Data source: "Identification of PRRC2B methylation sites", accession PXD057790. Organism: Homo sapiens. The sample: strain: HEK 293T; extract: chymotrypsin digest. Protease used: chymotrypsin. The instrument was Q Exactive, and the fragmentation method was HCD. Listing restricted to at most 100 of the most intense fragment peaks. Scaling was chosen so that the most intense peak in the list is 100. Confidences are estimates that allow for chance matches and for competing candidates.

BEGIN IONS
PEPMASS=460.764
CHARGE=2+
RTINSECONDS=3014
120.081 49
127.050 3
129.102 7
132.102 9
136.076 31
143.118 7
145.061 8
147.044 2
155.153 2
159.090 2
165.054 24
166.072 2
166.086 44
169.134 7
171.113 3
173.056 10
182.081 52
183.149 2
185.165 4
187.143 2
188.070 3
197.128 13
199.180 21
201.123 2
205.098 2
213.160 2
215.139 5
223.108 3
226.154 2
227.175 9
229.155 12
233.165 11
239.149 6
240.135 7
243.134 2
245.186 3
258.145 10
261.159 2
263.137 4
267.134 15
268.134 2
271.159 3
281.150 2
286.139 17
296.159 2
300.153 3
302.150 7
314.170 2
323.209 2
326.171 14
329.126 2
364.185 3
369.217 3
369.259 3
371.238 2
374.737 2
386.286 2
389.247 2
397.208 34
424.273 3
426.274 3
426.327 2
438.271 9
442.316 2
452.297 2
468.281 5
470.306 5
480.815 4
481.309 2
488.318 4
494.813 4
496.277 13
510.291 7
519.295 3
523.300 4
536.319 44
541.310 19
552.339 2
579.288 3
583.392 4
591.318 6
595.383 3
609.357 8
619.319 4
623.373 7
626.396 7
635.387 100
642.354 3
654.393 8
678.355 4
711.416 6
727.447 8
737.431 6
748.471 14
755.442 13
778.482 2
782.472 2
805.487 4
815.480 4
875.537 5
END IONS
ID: DGLVRITF
How sure: 0.99
Close rivals: none found
Chemical formula: C42H69N11O12 | Monoisotopic mass: 919.5127 Da | Matched intensity: 50% | Backbone bonds with an ion: 7 of 7 | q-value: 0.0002 | From protein: Dimethyladenosine transferase (DIMT1, Q9UNQ2) | Protein positions: 224-231 | Protein's organism: Homo sapiens | Order not shown by the fragments: none
Ion assignments:
immonium F 120.081
internal-GL-CO 143.118
a2 145.061
y1 166.086
internal-GL 171.113
b2 173.056
internal-LV-CO 185.165
internal-IT-CO 187.143
internal-IT-H2O 197.128
internal-LV 213.160
internal-IT 215.139
a3 258.145
y2 267.134
b5(2+) 271.159
b3 286.139
b7-H2O(2+) 369.217
internal-LVR 369.259
internal-RIT 371.238
y6(2+) 374.737
internal-VRIT 470.306
y4-NH3 519.295
b5-H2O 523.300
y4 536.319
b5 541.310
a6 626.396
y5 635.387
b6 654.393
a7 727.447
b7-H2O 737.431
y6 748.471
b7 755.442
y7 805.487